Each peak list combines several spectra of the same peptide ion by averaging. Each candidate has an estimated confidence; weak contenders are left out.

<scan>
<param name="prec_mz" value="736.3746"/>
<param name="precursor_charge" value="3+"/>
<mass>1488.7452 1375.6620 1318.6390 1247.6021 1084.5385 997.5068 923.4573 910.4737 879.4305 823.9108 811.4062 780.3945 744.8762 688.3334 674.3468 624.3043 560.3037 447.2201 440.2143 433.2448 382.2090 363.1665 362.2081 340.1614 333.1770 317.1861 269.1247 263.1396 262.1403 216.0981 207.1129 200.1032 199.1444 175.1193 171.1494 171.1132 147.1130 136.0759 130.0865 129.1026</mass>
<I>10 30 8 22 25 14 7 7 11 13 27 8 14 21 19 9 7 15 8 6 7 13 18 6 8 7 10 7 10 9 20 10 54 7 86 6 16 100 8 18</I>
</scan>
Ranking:
- VVYAQSALGAYSSVHNINADK [almost certain]
PTMs: none | Chemical formula: C97H151N27O32 | Calculated mass: 2206.1018 Da | Matched intensity: 91% | Backbone bonds with an ion: 19 of 20 | Stretches of unproven order: none
Assignments: [(129.1026, "y1-H2O"), (130.0865, "y1-NH3"), (136.0759, "Imm-Y"), (147.1130, "y1"), (171.1132, "int LG"), (171.1494, "a2"), (199.1444, "b2"), (200.1032, "int AQ"), (216.0981, "int QS"), (262.1403, "y2"), (263.1396, "int VY"), (333.1770, "y3"), (362.2081, "b3"), (363.1665, "int YAQ"), (433.2448, "b4"), (447.2201, "y4"), (560.3037, "y5"), (624.3043, "y11++"), (674.3468, "y6"), (688.3334, "y13++"), (744.8762, "y14++"), (780.3945, "y15++"), (811.4062, "y7"), (823.9108, "y16++"), (879.4305, "y17-NH3++"), (910.4737, "y8"), (923.4573, "y18++"), (997.5068, "y9"), (1084.5385, "y10"), (1247.6021, "y11"), (1318.6390, "y12"), (1375.6620, "y13"), (1488.7452, "y14")]

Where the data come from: Taxonomy: Escherichia coli. Fragmentation method: HCD.